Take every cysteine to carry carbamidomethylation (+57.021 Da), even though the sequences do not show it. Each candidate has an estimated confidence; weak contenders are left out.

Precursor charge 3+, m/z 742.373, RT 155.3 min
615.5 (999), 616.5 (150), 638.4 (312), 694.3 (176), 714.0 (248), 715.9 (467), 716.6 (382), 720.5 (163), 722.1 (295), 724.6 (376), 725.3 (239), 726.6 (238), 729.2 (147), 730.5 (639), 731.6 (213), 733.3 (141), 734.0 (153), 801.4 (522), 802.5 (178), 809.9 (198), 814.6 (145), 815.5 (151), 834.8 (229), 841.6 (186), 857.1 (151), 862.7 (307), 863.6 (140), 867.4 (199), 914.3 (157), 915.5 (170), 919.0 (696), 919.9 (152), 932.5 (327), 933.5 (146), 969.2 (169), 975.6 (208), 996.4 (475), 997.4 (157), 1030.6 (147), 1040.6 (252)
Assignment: TTLYQEMEPSLMADILLEK (fairly high, 90%)
PTMs: none | Matched intensity: 53% | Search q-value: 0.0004 | Protein: Uncharacterized protein (CGI_10013526, K1QUG8) | Location: 122-140 | Organism: Magallana gigas | Measured neutral mass: 2224.097 Da
Interpreted peaks: y5 or y11^2 = 615.5, b11-18^2 = 638.4, y6 = 730.5, y6 M+1 = 731.6, y7 = 801.4, y7 M+1 = 802.5, y14^2 = 809.9, b15^2 = 862.7, b7 = 867.4, y8-17 = 915.5, b16^2 = 919.0, y8 = 932.5, y8 M+1 = 933.5, b17^2 = 975.6, b8 = 996.4, b8 M+1 = 997.4

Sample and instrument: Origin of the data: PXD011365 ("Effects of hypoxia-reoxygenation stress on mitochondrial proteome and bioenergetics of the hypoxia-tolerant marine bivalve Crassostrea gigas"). Species: Magallana gigas. Gill mitochondria isolated; total proteins separated by 1D PAGE and in-gel trypsin digested (LTQ Orbitrap Classic), or phosphoproteins enriched with Pro-Q Diamond, short 1D PAGE cleanup, in-gel digestion, StageTips; C18 nanoLC, data-dependent CID MS/MS on LTQ Orbitrap Velos. Sample conditions: material: gill mitochondria; extract: phosphoprotein-enriched mitochondrial proteins. Peptides were generated by digestion with trypsin. Acquired with CID fragmentation. MS2 resolution: low (0.5 m/z tolerance).